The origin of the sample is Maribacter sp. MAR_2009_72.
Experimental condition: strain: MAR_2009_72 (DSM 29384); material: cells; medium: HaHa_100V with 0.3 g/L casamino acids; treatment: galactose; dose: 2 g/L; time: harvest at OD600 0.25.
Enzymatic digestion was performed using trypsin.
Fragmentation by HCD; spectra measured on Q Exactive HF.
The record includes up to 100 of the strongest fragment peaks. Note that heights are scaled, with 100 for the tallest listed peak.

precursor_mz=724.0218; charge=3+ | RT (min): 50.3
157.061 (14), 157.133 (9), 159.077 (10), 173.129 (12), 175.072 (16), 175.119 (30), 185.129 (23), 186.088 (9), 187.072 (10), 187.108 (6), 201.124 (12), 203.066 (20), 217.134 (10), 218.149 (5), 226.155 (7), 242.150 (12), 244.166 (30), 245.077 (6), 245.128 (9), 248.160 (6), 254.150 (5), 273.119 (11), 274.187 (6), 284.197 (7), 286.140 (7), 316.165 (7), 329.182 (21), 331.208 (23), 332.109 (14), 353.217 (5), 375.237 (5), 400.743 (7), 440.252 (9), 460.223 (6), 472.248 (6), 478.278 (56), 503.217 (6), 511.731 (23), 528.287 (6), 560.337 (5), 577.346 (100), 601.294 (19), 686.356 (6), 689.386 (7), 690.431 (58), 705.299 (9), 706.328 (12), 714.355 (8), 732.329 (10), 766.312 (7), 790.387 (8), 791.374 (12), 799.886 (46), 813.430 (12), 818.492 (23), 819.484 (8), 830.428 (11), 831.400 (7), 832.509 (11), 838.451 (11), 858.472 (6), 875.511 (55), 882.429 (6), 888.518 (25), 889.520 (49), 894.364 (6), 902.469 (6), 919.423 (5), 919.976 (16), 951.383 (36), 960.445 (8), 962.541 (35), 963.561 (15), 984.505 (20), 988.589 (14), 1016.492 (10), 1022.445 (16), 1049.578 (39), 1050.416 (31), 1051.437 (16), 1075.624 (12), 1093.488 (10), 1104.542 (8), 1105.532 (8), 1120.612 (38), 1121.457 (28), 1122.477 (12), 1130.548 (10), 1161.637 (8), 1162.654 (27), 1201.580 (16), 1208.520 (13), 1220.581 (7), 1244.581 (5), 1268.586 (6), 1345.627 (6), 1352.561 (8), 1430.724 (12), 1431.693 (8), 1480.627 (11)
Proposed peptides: {"SDEYDRQGVASSGQIVFGVR": 0.99}
Monoisotopic mass: 2169.0451 Da
Precursor error: -0.7 ppm
Intensity explained: 45%
Bonds covered: 17 of 19
Fragment annotation:
ion	m/z
int AS	159.077
a2	175.072
y1	175.119
int QG	186.088
b2	203.066
int QI	242.150
int DE	245.077
int SGQ	273.119
y2	274.187
y3	331.208
b3	332.109
y4	478.278
y5	577.346
y6	690.431
b6	766.312
y7	818.492
y16 2+	838.451
y8-NH3	858.472
y8	875.511
b7	894.364
y17 2+	919.976
b8	951.383
y9	962.541
y18 2+	984.505
y10	1049.578
y11	1120.612
b11	1208.520
b13	1352.561
b14	1480.627